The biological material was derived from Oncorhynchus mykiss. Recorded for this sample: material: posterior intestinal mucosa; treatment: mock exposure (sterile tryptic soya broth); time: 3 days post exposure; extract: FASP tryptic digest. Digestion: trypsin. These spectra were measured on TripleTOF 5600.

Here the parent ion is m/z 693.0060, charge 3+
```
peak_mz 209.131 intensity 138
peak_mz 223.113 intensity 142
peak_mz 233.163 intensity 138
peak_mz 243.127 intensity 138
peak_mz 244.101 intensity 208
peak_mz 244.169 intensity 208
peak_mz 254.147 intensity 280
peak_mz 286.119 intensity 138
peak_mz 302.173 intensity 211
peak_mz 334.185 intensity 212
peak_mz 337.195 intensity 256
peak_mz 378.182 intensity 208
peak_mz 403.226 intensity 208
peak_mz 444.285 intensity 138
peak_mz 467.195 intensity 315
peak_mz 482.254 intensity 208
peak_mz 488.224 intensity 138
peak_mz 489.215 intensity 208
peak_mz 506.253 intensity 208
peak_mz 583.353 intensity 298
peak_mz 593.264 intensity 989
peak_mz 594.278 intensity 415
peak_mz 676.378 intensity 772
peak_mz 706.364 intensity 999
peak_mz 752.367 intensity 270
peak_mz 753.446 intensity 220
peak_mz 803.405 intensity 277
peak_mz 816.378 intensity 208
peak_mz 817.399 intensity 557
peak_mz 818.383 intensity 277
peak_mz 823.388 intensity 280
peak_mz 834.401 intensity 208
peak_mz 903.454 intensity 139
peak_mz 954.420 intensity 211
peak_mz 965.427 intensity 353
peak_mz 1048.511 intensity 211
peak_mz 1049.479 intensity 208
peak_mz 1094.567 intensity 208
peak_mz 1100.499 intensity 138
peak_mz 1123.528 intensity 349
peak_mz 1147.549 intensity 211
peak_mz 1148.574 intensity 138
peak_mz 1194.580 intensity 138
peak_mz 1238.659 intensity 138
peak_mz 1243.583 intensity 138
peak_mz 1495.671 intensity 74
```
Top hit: ATVPTIGDQASAMQLSQC[Carbamidomethyl]AK [0.90]
Elemental formula: C85H145N25O31S2 | Mass error: -0.9 ppm | Matched intensity: 39% | Cleavages seen: 7 of 19 | Neutral mass: 2075.996 Da | Stretches of unproven order: A1-I6, G7-Q9, S11-M13, S16-Q17, C18-K20
What each peak is: 378.18 [y(3)]; 593.26 [y(5)]; 706.36 [y(6)]; 834.40 [y(7)]; 1123.53 [y(10)]; 1194.58 [y(11)]; 583.35 [b(6)]; 1243.58 [b(13)]; 489.22 [y(4)-NH3]; 817.40 [y(7)-NH3]; 254.15 [b(3)-H2O]; 1094.57 [b(12)-H2O]; 244.17 [a(3)]